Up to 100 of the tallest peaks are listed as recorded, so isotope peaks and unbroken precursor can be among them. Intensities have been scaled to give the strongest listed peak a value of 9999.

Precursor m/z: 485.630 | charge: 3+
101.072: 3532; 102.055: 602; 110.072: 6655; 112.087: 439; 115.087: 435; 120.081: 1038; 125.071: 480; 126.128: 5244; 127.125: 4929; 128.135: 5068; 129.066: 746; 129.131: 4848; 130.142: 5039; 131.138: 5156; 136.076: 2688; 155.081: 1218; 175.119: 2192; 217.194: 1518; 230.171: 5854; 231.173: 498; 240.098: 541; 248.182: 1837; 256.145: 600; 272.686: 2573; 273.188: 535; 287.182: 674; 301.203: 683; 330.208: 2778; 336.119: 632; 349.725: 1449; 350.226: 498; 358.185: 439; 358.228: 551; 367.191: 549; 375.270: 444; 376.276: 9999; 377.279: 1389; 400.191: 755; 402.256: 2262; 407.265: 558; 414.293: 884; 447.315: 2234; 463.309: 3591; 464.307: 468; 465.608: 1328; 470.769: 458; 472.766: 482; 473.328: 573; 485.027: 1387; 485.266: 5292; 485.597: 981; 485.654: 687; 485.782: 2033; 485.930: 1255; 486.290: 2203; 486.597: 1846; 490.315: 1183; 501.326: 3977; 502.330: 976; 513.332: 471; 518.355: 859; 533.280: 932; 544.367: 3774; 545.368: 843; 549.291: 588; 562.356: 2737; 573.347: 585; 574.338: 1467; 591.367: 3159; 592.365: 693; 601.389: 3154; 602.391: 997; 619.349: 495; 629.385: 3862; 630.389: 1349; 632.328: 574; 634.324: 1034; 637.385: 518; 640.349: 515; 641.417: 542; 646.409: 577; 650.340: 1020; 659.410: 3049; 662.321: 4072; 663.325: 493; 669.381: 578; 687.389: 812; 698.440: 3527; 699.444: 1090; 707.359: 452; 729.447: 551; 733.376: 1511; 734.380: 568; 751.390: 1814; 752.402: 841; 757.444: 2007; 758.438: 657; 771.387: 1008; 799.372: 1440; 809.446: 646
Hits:
1. [+229.1629]-ATVQQPGPAK[+229.1629] 99%
Modified residues: a TMT 6/10/11-plex tag on the N-terminus and a TMT 6/10/11-plex tag on K10
Formula: C59[13C]8H113N15[15N]2O18
Calculated mass: 1453.8659 Da
Intensity explained: 50%
Bond coverage: 8 of 9
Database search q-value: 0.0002
Protein: Protein piccolo (Pclo, Q9JKS6)
Organism: Rattus norvegicus
Observed mass: 1453.868 Da
Peak annotations: y1 at 376.276 | y2 at 447.315 | y3 at 544.367 | y3++ at 272.686 | y4 at 601.389 | y5 at 698.440 | y5++ at 349.725 | b2 at 402.256 | b3 at 501.326 | b4 at 629.385 | b5 at 757.444 | a3 at 473.328 | a5 at 729.447 | imm Q at 101.072 | intact tag at 230.171 | reporter at 126.128 | reporter at 127.125 | reporter at 128.135 | reporter at 129.131 | reporter at 130.142 | reporter at 131.138 | intact tag iso1 at 231.173 | y3++ iso1 at 273.188 | y5++ iso1 at 350.226 | y1 iso1 at 377.279 | b3 iso1 at 502.330 | y3 iso1 at 545.368 | y4 iso1 at 602.391 | b4 iso1 at 630.389 | y5 iso1 at 699.444

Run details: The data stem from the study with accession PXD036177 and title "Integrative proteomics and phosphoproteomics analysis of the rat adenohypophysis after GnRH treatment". Sample organism: Rattus norvegicus. Recorded for this sample: material: adenohypophysis; multiplexed conditions: negative control and GnRH (gonadorelin) treated. Peptides were produced with trypsin as the protease. Acquired on Q Exactive HF with HCD.